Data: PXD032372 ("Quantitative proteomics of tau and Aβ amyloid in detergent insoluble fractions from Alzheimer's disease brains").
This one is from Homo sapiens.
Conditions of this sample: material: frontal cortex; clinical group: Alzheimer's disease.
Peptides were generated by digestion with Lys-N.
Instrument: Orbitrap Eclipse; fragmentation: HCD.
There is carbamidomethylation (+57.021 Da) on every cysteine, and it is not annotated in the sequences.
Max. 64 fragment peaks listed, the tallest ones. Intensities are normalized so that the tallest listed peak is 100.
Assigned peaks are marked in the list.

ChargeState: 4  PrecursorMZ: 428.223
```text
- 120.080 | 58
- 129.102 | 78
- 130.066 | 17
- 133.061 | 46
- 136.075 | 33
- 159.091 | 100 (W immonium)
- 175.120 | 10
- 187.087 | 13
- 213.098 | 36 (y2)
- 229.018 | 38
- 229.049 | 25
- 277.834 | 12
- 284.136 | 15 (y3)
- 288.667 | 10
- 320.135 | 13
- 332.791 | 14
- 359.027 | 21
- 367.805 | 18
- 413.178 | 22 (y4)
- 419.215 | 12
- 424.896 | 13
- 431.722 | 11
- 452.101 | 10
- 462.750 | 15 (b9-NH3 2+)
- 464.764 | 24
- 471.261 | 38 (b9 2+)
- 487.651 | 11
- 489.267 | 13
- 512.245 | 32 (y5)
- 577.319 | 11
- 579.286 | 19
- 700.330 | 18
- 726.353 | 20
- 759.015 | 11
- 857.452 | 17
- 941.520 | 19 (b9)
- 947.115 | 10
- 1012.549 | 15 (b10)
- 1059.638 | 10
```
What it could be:
1. KIVRASNGDAWVEAHG | 0.90
Formula: C74H116N24O23 | Explained intensity: 32% | Bonds covered: 6 of 15 | Source protein: Stress-70 protein, mitochondrial (HSPA9, P38646) | Species: Homo sapiens | Observed mass: 1708.863 Da | Residues the ladder does not order: K1-D9, H15-G16